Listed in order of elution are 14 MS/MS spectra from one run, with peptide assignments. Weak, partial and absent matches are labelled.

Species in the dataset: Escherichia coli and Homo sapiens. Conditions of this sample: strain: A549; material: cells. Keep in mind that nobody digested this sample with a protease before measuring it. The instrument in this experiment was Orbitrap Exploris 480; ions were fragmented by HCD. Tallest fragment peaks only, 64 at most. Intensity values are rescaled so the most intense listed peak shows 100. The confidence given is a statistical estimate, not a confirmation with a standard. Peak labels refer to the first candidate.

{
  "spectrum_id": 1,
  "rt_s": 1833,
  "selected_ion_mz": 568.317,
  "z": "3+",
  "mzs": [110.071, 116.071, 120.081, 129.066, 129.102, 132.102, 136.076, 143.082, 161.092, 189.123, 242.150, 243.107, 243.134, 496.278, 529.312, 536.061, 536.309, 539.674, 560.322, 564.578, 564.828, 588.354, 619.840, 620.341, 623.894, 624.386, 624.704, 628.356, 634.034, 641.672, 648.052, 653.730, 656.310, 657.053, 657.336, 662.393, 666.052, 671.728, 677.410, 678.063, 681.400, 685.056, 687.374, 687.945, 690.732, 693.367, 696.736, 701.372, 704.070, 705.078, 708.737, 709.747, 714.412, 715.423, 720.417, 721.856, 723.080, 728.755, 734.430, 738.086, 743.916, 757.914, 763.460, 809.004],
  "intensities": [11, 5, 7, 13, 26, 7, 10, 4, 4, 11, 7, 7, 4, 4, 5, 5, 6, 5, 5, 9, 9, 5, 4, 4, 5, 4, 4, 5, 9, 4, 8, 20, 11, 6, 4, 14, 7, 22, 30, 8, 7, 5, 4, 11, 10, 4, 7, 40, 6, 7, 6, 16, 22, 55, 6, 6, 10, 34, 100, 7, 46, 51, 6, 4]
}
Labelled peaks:
| m/z | ion |
|---|---|
| 189.123 | y2 +VA |
| 143.082 | b2 +AA |
| 701.372 | b13 2+ |
| 757.914 | b14 2+ +L |
| 136.076 | immonium Y |
Best candidate: AANRLRKEGGQYGLVA (prob. 0.60)
Observed mass: 1701.929 Da

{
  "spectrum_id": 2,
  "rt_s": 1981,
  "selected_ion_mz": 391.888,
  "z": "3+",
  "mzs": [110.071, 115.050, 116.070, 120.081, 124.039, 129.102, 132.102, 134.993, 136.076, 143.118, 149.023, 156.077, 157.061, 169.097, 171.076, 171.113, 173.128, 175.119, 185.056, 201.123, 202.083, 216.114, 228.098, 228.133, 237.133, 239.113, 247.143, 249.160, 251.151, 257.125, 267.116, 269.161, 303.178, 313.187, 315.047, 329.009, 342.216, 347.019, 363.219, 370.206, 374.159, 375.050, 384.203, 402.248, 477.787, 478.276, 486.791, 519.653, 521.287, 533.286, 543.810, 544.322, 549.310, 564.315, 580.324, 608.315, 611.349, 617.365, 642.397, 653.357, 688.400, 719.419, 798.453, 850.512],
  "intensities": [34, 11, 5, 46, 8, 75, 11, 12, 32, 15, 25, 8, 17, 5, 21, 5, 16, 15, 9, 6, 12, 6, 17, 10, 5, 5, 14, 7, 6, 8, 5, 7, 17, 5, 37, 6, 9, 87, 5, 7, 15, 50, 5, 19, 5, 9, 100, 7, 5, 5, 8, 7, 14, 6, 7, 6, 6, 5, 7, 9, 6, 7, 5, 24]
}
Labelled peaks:
| m/z | ion |
|---|---|
| 175.119 | y1 +R |
| 303.178 | y2 +Q |
| 402.248 | y3 +V |
| 549.310 | y4 +F |
| 719.419 | y6 +GL |
| 486.791 | y8 2+ +PR |
| 543.810 | y9 2+ +N |
| 202.083 | b2 +SN |
| 478.276 | y8-NH3 2+ |
| 185.056 | b2-NH3 |
| 608.315 | b6-NH3 |
| 120.081 | immonium F |
Best candidate: SNPRGLFVQR (prob. 0.99)
Molecular formula: C51H84N18O14
Taxon: Homo sapiens
Observed mass: 1172.642 Da

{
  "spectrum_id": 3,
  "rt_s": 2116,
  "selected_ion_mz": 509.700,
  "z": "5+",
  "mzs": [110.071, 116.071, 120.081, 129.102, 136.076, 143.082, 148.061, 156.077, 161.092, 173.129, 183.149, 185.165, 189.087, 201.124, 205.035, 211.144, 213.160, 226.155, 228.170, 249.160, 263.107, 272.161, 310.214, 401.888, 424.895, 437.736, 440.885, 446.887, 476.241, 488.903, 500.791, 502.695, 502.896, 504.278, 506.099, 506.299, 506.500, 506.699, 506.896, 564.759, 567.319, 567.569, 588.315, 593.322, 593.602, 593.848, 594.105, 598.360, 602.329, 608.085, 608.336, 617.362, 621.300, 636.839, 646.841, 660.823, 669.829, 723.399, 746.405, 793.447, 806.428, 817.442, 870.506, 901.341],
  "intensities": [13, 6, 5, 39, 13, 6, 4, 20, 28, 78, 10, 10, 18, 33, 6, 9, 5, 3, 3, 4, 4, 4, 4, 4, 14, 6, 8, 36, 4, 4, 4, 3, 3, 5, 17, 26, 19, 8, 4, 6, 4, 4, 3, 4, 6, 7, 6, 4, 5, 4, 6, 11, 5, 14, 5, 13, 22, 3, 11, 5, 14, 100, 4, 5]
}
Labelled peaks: -
Best candidate: no peptide assigned
Observed mass: 2543.464 Da
A peptide near this m/z would explain some peaks: TVAELRTVE/2 at m/z 509.28, with y1 148.061, b2 201.124, b3 272.161, y4 504.278, y5 617.362, y6 746.405, y7 817.442, b8 870.506

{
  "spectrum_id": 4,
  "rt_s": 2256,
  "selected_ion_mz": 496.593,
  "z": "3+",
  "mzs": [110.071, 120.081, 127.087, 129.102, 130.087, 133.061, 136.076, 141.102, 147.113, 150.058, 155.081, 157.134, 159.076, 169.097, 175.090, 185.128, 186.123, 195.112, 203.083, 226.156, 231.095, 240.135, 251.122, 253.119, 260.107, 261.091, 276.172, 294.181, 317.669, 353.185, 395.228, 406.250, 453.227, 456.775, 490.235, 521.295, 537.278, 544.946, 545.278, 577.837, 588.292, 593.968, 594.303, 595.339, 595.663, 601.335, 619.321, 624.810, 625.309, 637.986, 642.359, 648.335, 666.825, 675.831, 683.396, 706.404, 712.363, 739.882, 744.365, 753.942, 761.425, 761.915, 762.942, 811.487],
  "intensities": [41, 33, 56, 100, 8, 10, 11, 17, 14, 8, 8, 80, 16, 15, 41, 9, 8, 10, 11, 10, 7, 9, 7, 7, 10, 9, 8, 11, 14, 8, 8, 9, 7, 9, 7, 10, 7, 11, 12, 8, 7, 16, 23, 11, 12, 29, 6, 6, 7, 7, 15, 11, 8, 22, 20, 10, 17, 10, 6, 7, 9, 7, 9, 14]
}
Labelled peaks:
| m/z | ion |
|---|---|
| 712.363 | y6 |
| 624.810 | y11 2+ |
| 169.097 | b2 +AP |
| 240.135 | b3 +A |
| 353.185 | b7 2+ |
| 159.076 | y2-H2O |
| 141.102 | a2 |
| 110.071 | immonium H |
| 120.081 | immonium F |
| 136.076 | immonium Y |
| 625.309 | y11 2+ M+1 |
Best candidate: APAVTQHAPYFKGT (prob. 0.50)
Observed mass: 1486.757 Da

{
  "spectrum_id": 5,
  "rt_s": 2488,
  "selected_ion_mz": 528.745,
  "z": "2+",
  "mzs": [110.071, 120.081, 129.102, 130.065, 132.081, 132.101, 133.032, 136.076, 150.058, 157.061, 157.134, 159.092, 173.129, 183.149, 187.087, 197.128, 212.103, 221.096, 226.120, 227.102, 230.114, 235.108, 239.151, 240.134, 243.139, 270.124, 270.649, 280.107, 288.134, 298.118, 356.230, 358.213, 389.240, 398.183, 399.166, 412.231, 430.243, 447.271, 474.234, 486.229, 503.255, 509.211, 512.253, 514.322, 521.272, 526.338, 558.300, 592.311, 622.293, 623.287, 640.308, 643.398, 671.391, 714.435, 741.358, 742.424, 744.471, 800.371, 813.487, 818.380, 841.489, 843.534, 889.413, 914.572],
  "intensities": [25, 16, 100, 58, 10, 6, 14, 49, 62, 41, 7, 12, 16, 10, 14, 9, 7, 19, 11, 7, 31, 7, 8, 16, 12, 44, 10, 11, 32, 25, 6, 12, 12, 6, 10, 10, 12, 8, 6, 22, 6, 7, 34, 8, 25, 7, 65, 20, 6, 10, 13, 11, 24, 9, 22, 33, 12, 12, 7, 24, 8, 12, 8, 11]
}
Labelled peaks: -
Best candidate: none found
Observed mass: 1055.475 Da
A peptide near this m/z would explain some peaks: RTATQLAVNKIKEI/3 at m/z 528.99, with y1 132.101, y3 389.240, b4 430.243, b5 558.300, b7 742.424, b8 841.489, y7 843.534, y8 914.572

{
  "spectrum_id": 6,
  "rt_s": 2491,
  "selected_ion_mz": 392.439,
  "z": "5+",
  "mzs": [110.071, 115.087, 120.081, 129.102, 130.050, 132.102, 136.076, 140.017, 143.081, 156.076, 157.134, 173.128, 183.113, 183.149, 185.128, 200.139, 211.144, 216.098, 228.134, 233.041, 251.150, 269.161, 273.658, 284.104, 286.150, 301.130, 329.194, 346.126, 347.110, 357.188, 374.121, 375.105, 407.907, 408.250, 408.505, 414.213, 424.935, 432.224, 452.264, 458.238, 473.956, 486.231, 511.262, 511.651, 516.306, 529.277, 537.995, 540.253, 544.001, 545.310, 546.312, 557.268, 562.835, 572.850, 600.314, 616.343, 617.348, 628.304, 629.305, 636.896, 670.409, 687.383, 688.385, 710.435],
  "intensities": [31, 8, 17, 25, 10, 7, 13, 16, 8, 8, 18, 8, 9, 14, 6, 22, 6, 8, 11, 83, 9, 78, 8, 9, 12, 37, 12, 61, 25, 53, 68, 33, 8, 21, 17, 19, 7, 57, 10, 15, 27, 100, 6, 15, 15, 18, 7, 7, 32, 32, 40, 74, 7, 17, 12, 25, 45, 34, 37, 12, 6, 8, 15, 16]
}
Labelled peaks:
| m/z | ion |
|---|---|
| 452.264 | y7 2+ |
| 516.306 | y8 2+ +K |
| 572.850 | y9 2+ +L |
| 636.896 | y10 2+ +K |
| 424.935 | y10 3+ |
| 710.435 | y11 2+ +F |
| 473.956 | y11 3+ |
| 511.651 | y12 3+ +I |
| 544.001 | y13 3+ +P |
| 216.098 | b2 +TN |
| 670.409 | y5-NH3 |
| 120.081 | immonium F |
Best candidate: TNLPIFKLKESTVRRR (prob. 0.90)
Molecular formula: C87H152N28O23
Taxon: Homo sapiens
Observed mass: 1957.159 Da
Probably mixed in: REAEAAIYHL/3 at m/z 391.54, with y1 132.102, y2 269.161, b2 286.150, b3 357.188, y3 432.224, b4 486.231, y4 545.310, b5 557.268, y5 616.343, b6 628.304, y6 687.383

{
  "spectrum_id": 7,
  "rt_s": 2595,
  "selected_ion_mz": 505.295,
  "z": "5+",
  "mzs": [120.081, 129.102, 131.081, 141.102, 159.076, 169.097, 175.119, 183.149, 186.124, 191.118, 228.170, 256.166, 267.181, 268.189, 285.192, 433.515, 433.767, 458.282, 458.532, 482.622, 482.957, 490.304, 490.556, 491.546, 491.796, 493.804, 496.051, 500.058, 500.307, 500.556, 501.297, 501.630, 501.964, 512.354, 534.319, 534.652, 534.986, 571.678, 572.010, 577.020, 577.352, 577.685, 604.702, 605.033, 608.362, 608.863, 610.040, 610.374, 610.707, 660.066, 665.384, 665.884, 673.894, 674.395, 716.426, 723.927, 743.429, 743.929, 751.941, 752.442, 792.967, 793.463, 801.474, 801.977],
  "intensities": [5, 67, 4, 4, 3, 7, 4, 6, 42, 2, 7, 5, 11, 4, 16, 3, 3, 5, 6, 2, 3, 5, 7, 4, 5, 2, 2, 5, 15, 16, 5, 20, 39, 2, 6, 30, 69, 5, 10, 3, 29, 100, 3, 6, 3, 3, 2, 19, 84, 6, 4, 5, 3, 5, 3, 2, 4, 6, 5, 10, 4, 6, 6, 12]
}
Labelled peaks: -
Best candidate: none found
Observed mass: 2521.439 Da

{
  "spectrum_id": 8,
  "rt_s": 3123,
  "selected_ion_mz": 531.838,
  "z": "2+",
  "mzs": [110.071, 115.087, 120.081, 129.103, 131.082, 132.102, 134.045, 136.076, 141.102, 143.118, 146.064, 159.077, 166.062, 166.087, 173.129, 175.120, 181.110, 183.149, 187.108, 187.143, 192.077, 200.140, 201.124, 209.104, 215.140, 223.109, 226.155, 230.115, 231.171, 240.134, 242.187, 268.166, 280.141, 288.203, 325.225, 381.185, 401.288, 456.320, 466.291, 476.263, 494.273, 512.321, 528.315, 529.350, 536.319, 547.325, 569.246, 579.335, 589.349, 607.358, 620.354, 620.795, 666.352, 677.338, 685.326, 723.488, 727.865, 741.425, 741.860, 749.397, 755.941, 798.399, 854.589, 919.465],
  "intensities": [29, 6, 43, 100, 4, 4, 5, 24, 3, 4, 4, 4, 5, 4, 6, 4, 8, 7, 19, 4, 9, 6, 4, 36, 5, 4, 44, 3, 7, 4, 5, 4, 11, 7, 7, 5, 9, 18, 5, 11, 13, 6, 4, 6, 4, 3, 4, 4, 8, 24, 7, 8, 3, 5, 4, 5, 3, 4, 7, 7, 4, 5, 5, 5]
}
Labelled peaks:
| m/z | ion |
|---|---|
| 132.102 | y1 +L |
| 231.171 | y2 +V |
| 456.320 | y4 +PK |
| 209.104 | b2 +AH |
| 280.141 | b3 +A |
| 381.185 | b4 +T |
| 494.273 | b5 +I |
| 607.358 | b6 +I |
| 466.291 | b9 2+ +PKV |
| 476.263 | b5-H2O |
| 589.349 | b6-H2O |
| 181.110 | a2 |
| 325.225 | int. PKV |
| 110.071 | immonium H |
Best candidate: AHATIIPKVL (prob. 0.98)
Molecular formula: C50H87N13O12
Taxon: Homo sapiens
Observed mass: 1061.661 Da

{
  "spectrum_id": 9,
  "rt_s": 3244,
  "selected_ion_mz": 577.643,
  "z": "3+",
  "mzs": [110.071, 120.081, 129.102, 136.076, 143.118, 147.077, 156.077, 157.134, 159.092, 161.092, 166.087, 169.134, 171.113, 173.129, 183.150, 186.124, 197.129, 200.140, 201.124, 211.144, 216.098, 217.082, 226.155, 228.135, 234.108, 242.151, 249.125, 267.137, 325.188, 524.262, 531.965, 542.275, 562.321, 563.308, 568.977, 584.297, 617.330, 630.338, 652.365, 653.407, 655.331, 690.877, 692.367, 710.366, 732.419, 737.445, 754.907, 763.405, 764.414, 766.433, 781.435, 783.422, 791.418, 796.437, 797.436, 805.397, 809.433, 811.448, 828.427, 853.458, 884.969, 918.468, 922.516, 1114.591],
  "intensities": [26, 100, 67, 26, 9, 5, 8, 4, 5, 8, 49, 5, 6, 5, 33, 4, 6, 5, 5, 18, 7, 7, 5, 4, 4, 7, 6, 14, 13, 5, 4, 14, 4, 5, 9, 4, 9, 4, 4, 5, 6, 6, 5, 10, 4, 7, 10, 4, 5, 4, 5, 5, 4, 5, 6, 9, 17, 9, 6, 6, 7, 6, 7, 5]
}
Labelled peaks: -
Best candidate: no confident match
Observed mass: 1729.907 Da

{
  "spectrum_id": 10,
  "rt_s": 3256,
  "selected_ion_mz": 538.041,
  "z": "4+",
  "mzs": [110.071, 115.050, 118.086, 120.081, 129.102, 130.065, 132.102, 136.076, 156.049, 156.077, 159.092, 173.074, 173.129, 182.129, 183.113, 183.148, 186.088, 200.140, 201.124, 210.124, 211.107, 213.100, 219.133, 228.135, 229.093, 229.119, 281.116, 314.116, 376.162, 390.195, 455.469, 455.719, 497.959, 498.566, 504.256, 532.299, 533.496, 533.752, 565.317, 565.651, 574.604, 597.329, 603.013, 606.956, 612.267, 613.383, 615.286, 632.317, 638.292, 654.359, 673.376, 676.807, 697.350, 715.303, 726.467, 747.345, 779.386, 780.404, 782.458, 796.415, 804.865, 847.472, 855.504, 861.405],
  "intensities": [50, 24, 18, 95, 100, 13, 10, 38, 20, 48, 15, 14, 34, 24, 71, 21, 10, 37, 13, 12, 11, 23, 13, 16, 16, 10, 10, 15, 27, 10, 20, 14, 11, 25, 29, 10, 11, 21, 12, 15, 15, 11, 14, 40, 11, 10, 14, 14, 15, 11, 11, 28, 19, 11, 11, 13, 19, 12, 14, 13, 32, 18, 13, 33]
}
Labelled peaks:
| m/z | ion |
|---|---|
| 118.086 | y1 +V |
| 654.359 | y6 |
| 782.458 | y7 +K |
| 847.472 | y15 2+ |
| 565.317 | y15 3+ |
| 603.013 | y16 3+ +I |
| 115.050 | b2 +GG |
| 229.093 | b3 +N |
| 229.119 | y2-NH3 |
| 110.071 | immonium H |
| 565.651 | y15 3+ M+1 |
Best candidate: GGNNINSRELQALKTHLGQV (prob. 0.90)
Molecular formula: C90H153N31O30
Taxon: Homo sapiens
Observed mass: 2148.135 Da
Probably mixed in: QVCPLDNREWEFQKYGH/4 at m/z 538.00, with y1 156.077, y2 213.100, b2 228.135, y3 376.162, y4 504.256, y5 632.317, y6 779.386

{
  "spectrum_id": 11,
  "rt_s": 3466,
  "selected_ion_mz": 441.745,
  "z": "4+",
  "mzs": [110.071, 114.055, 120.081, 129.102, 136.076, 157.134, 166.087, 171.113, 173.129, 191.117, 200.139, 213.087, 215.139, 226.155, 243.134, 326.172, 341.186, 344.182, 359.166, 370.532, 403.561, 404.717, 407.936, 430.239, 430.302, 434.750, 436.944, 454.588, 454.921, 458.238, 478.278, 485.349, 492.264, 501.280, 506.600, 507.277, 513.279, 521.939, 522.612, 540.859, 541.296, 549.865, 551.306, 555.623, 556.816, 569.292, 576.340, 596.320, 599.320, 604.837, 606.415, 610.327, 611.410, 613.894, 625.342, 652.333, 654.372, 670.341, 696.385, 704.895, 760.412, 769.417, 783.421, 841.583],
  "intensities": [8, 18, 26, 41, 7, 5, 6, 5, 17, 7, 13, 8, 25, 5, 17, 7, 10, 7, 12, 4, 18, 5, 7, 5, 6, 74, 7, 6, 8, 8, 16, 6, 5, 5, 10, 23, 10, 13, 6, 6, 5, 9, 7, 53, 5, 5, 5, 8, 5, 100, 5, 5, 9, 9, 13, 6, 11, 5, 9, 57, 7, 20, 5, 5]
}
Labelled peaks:
| m/z | ion |
|---|---|
| 434.750 | y7 2+ |
| 492.264 | y8 2+ +D |
| 604.837 | y10 2+ +PK |
| 403.561 | y10 3+ |
| 654.372 | y11 2+ +V |
| 704.895 | y12 2+ +T |
| 769.417 | y13 2+ +E |
| 513.279 | y13 3+ |
| 114.055 | b1 +(+42.01)-A |
| 596.320 | y10-NH3 2+ |
| 696.385 | y12-NH3 2+ |
| 760.412 | y13-H2O 2+ |
| 215.139 | int. LE-CO |
| 226.155 | int. PK |
| 243.134 | int. LE |
| 326.172 | int. LET-H2O |
| 344.182 | int. LET |
| 110.071 | immonium H |
Best candidate: (+42.01)-ALETVPKDLRHLRAC (prob. 0.95)
Molecular formula: C76H130N24O22S
Taxon: Homo sapiens
Observed mass: 1762.951 Da

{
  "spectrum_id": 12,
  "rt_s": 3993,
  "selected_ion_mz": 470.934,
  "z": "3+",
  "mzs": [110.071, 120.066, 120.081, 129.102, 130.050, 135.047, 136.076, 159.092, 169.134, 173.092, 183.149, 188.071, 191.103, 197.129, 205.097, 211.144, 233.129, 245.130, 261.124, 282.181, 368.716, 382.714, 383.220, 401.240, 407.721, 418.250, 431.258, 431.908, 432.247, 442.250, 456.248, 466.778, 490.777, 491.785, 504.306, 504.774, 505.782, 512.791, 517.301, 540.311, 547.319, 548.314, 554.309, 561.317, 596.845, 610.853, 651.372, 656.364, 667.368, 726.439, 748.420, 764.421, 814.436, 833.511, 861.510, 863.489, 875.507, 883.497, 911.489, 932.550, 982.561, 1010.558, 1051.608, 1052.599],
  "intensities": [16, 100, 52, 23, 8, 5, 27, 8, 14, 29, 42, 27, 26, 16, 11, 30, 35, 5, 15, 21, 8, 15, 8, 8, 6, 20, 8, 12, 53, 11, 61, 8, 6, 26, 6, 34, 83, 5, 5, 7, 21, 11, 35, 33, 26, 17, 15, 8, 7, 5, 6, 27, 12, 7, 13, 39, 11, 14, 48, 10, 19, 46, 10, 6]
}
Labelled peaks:
| m/z | ion |
|---|---|
| 120.066 | y1 +T |
| 191.103 | y2 +A |
| 401.240 | y4 +PL |
| 548.314 | y5 +F |
| 1051.608 | y9 |
| 656.364 | y11 2+ +PY |
| 197.129 | b2 +VP |
| 863.489 | b7 |
| 432.247 | b7 2+ |
| 1010.558 | b8 +F |
| 505.782 | b8 2+ |
| 554.309 | b9 2+ +P |
| 610.853 | b10 2+ +L |
| 173.092 | y2-H2O |
| 517.301 | y9-H2O 2+ |
| 169.134 | a2 |
| 982.561 | a8 |
| 183.149 | int. PL-CO |
| 211.144 | int. PL |
| 233.129 | int. PY-CO |
| 245.130 | int. FP |
| 261.124 | int. PY |
| 282.181 | int. PLA |
| 504.306 | int. PRIH |
| 651.372 | int. PRIHF |
| 764.421 | int. PYPRIH |
| 110.071 | immonium H |
| 120.081 | immonium F |
| 136.076 | immonium Y |
Best candidate: VPYPRIHFPLAT (prob. 0.99)
Molecular formula: C69H103N17O15
Observed mass: 1409.780 Da

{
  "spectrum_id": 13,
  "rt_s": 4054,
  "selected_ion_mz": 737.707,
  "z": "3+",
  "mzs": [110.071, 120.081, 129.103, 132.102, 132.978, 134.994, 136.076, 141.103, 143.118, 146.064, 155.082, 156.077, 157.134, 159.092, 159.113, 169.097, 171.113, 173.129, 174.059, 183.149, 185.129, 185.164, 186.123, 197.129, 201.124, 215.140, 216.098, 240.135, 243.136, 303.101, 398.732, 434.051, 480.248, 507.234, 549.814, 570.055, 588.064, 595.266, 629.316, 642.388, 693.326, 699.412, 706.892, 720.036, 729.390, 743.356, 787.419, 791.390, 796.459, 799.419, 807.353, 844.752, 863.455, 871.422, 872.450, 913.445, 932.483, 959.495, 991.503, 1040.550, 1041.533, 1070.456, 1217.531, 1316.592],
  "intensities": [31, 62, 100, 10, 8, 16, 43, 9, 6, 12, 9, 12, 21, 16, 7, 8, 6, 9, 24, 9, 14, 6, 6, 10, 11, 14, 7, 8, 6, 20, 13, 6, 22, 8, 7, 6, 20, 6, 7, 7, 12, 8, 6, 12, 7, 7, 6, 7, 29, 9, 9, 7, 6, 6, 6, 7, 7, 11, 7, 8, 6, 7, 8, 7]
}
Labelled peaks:
| m/z | ion |
|---|---|
| 132.102 | y1 +I |
| 642.388 | y6 |
| 699.412 | y7 +G |
| 796.459 | y8 +P |
| 398.732 | y8 2+ |
| 1070.456 | b9 |
| 1217.531 | b10 +F |
| 1316.592 | b11 +V |
| 243.136 | y2-H2O |
| 120.081 | immonium F |
| 136.076 | immonium Y |
Best candidate: YGDQYRATDFVVPGPGKVEI (prob. 0.90)
Molecular formula: C101H151N25O31
Taxon: Homo sapiens
Observed mass: 2210.099 Da

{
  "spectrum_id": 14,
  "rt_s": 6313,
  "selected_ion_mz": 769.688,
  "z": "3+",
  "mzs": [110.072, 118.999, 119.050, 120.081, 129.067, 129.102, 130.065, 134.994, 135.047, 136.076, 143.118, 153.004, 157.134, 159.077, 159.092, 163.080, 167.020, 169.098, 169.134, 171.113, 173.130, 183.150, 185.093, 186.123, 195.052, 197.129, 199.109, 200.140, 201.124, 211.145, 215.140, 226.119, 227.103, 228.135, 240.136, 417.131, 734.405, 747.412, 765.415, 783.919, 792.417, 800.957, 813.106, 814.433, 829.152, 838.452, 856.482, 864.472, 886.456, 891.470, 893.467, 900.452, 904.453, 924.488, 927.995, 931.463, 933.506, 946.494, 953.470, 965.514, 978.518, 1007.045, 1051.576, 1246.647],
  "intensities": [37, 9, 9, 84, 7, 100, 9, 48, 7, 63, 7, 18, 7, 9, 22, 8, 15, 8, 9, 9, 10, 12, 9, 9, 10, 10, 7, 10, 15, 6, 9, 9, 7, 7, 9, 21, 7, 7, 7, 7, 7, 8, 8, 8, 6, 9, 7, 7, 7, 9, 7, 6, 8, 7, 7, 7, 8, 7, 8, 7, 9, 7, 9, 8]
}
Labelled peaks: -
Best candidate: no confident match
Observed mass: 2306.042 Da